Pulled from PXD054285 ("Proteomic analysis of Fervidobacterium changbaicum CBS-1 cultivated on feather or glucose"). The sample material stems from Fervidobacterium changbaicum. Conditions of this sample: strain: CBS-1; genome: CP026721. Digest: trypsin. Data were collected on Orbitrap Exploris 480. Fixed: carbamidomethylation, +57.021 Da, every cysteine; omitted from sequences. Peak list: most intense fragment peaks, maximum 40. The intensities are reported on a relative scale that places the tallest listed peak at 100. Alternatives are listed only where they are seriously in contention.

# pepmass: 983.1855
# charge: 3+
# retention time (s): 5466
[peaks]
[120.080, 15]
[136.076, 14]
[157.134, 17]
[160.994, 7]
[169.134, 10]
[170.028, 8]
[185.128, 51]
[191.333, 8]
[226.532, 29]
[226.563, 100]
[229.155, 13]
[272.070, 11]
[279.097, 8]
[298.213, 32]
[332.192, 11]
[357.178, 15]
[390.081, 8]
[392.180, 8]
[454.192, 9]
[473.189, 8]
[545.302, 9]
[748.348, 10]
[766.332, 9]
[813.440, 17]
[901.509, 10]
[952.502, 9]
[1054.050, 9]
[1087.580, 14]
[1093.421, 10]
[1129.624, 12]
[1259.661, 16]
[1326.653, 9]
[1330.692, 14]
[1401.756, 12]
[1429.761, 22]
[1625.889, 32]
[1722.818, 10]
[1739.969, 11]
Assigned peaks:
332.192 y3
901.509 y8
1087.580 y10
1259.661 y12
1429.761 y14
1625.889 y16
813.440 y16²⁺
185.128 b2
298.213 b3
157.134 a2
357.178 int. IAGD
392.180 int. IDY
136.076 imm Y
Possible identities:
  ALIAGDIDYIYNPVGLTAGEAEQLKGQK [90%]
Modifications: none
Chemical formula: C132H211N33O43
Theoretical neutral mass: 2946.5339 Da
Backbone bonds with an ion: 8 of 27
Source protein: ABC transporter substrate-binding protein (CBS1_04840, A0ABX5QRL8)
Position in protein: 282-309